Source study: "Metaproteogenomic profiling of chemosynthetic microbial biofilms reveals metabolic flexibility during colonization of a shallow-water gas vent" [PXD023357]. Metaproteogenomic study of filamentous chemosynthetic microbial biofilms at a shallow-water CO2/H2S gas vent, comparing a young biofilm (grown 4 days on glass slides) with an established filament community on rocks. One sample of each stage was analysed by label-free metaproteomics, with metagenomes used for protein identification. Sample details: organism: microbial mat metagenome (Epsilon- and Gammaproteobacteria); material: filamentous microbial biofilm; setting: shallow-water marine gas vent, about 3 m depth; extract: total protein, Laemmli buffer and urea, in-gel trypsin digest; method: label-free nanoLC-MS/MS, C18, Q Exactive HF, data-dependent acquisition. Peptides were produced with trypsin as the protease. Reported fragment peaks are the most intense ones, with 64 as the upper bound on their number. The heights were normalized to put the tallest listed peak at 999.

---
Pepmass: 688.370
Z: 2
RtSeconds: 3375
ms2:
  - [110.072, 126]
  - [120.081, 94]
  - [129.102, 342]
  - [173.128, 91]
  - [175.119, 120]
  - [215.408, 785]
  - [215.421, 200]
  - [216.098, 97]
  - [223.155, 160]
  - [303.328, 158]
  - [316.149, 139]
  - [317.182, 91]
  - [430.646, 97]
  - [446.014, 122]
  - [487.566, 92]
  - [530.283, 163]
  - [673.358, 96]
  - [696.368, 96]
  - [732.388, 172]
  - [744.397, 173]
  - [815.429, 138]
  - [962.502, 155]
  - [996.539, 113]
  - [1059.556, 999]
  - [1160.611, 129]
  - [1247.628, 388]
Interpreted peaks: {"175.119": "y1 +R", "673.358": "y6", "744.397": "y7 +A", "815.429": "y8 +A", "962.502": "y9 +F", "1059.556": "y10 +P", "530.283": "y10²⁺", "1160.611": "y11 +T", "1247.628": "y12 +S", "317.182": "b3 +KST", "120.081": "imm. F"}
Hits:
#1 KSTPFAAQVAAER, probability 0.99
Modifications: none | Share of listed intensity explained: 48% | Residues the ladder does not order: Q8-E12